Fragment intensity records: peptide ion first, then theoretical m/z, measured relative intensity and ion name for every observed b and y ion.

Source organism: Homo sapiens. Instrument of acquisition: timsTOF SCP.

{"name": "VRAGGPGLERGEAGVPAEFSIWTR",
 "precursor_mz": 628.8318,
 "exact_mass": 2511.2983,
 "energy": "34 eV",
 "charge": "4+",
 "mz_array": [276.167, 327.214, 384.235, 405.219, 419.233, 441.257, 462.246, 497.283, 538.310, 553.785, 575.330, 595.331, 625.834, 631.830, 654.344, 662.362, 703.879, 708.415, 731.870, 787.924, 809.430, 837.458, 838.431, 852.445, 925.979, 938.473, 969.495, 1009.510, 1106.563, 1119.077, 1262.653],
 "intensity_array": [13, 29, 14, 29, 32, 16, 50, 16, 11, 53, 21, 14, 21, 22, 90, 41, 100, 15, 19, 34, 34, 9, 32, 45, 23, 29, 21, 20, 9, 23, 19],
 "ann": ["y2", "b3", "b4", "y6^2", "b9^2", "b5", "y3", "b10^2", "b6", "y9^2", "y4", "b7", "b13^2", "y11^2", "b14^2", "y5", "b15^2", "b8", "y13^2", "b17^2", "y6", "b9", "y15^2", "b18^2", "b19^2", "y7", "b20^2", "y8", "y9", "b22^2", "y11"]}

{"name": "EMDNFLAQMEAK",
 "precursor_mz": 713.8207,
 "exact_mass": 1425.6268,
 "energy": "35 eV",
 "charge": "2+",
 "mz_array": [261.090, 347.193, 376.117, 478.233, 490.160, 606.292, 637.229, 677.329, 750.313, 790.413, 937.481, 949.408, 1051.524, 1080.449, 1166.551],
 "intensity_array": [26, 46, 23, 90, 36, 45, 60, 100, 44, 73, 48, 14, 34, 16, 31],
 "ann": ["b2", "y3", "b3", "y4", "b4", "y5", "b5", "y6", "b6", "y7", "y8", "b8", "y9", "b9", "y10"]}

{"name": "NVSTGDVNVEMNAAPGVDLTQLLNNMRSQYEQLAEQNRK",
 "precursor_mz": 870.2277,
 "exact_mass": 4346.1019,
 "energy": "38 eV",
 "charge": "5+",
 "mz_array": [214.119, 301.151, 402.198, 545.315, 574.247, 673.315, 674.358, 745.395, 787.358, 886.427, 947.963, 986.538, 1004.984, 1015.469, 1061.526, 1146.510, 1232.622, 1260.552, 1402.627],
 "intensity_array": [64, 67, 62, 40, 83, 66, 100, 76, 76, 76, 80, 36, 58, 80, 99, 30, 20, 34, 75],
 "ann": ["b2", "b3", "b4", "y4", "b6", "b7", "y5", "y6", "b8", "b9", "y15^2", "y8", "y16^2", "b10", "y17^2", "b11", "y20^2", "b12", "b14"]}